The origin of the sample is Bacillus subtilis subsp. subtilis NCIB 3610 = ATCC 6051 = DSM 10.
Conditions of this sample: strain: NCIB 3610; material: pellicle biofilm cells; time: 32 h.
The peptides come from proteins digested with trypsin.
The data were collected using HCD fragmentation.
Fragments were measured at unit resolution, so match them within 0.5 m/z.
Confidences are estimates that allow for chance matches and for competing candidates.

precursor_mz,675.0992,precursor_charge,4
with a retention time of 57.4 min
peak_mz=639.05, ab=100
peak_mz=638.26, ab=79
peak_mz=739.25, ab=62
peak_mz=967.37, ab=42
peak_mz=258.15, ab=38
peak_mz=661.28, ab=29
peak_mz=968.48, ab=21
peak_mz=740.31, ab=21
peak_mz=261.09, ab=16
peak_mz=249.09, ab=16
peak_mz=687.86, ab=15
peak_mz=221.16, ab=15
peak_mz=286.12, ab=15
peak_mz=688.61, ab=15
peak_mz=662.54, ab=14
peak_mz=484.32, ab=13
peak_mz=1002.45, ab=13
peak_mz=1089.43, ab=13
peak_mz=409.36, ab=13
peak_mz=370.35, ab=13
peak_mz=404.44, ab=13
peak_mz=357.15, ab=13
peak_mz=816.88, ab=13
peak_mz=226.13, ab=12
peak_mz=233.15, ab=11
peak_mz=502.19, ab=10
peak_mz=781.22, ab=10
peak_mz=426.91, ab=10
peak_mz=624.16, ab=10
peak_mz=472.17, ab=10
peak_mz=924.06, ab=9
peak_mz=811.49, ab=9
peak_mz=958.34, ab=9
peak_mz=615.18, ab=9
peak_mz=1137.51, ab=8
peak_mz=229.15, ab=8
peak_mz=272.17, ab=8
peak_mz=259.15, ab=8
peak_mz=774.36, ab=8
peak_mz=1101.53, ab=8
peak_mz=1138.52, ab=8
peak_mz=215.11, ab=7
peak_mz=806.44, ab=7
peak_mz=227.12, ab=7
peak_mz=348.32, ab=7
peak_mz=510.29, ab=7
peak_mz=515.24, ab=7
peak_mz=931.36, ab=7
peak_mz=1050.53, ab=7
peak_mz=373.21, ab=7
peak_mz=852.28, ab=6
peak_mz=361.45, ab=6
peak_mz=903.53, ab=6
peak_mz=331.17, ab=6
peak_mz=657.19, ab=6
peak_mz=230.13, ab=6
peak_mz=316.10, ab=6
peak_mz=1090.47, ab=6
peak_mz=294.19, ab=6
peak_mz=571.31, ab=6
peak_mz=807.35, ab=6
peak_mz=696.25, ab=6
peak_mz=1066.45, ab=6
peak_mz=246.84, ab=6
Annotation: 661.28 is y6 | 331.17 is y6(2+) | 774.36 is y7 +I | 903.53 is y8 +E | 1050.53 is y9 +F | 638.26 is y12(2+) +PGA | 687.86 is y13(2+) +V | 781.22 is y14(2+) +W | 816.88 is y15(2+) +A | 294.19 is b3 +HGV | 510.29 is b5 +DT | 624.16 is b6 +N | 739.25 is b7 +D | 370.35 is b7(2+) | 852.28 is b8 +I | 426.91 is b8(2+) | 967.37 is b9 +D | 484.32 is b9(2+) | 1066.45 is b10 +V | 1137.51 is b11 +A | 662.54 is b12(2+) +W | 258.15 is y2-NH3 | 740.31 is b7 isotope | 968.48 is b9 isotope
Best match: HGVDTNDIDVAWVPGAFEIPFAAKK
Assignment confidence: 80%
Competing matches: HGVESNDIDVAWVPGAFEIPFAAKK 15%
Neutral mass: 2696.368 Da